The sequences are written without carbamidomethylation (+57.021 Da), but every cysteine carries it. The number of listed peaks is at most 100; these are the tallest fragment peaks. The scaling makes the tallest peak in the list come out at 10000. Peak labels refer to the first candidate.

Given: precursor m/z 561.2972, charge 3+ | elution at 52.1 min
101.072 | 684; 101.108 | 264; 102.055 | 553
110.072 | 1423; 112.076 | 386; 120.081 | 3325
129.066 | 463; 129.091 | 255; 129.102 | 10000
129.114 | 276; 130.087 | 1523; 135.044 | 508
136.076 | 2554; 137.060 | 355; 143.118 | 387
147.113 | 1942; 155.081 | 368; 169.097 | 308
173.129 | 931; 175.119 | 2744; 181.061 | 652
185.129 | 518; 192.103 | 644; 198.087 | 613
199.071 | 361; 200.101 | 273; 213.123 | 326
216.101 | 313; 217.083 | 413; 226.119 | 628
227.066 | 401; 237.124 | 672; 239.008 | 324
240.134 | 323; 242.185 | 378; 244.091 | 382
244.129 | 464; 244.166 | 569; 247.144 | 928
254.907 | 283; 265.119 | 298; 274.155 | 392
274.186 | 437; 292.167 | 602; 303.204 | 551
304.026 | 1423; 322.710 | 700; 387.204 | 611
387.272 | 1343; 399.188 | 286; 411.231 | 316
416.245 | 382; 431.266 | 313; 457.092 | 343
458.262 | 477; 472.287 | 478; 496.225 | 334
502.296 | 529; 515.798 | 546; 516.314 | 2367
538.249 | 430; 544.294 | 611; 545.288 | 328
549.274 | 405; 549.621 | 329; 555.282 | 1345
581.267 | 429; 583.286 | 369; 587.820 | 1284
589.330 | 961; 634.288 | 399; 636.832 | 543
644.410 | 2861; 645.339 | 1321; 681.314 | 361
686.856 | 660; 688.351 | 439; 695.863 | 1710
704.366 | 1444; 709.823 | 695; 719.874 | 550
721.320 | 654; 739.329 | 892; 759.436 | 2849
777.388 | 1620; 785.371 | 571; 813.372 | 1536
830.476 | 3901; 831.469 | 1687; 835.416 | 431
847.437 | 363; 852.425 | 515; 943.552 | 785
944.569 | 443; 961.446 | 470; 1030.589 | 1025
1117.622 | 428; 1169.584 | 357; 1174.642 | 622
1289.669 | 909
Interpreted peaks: 175.119 (y1+); 274.186 (y2+); 387.272 (y3+); 516.314 (y4+); 644.410 (y5+); 322.710 (y5++); 759.436 (y6+); 830.476 (y7+); 943.552 (y8+); 472.287 (y8++); 1030.589 (y9+); 515.798 (y9++); 1117.622 (y10+); 1174.642 (y11+); 587.820 (y11++); 1289.669 (y12+); 645.339 (y12++); 695.863 (y13++); 777.388 (y14++); 292.167 (b2+); 739.329 (b7+); 636.832 (y12-NH3++); 686.856 (y13-H2O++); 274.155 (b2-H2O+); 634.288 (b6-H2O+); 721.320 (b7-H2O+); 101.108 (a1+); 185.129 (internal LA); 199.071 (internal TD-H2O); 217.083 (internal TD); 237.124 (internal YT-CO); 244.129 (internal DK); 265.119 (internal YT); 102.055 (imm(E)); 129.114 (imm(R)); 136.076 (imm(Y))
Peptide candidates:
1. KYTDGSSLADKELVR (confidence 0.99)
PTMs: none
Calculated monoisotopic mass: 1680.8683 Da
Error: +0.9 ppm
Matched intensity: 43%
Backbone bonds with an ion: 14 of 14
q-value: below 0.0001
Observed mass: 1680.870 Da

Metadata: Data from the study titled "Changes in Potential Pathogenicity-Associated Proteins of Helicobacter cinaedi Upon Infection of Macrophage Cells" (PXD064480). The origin of the sample is Helicobacter cinaedi CCUG 18818 = ATCC BAA-847. Proteolytic enzyme: trypsin. The spectra were recorded on Q Exactive HF.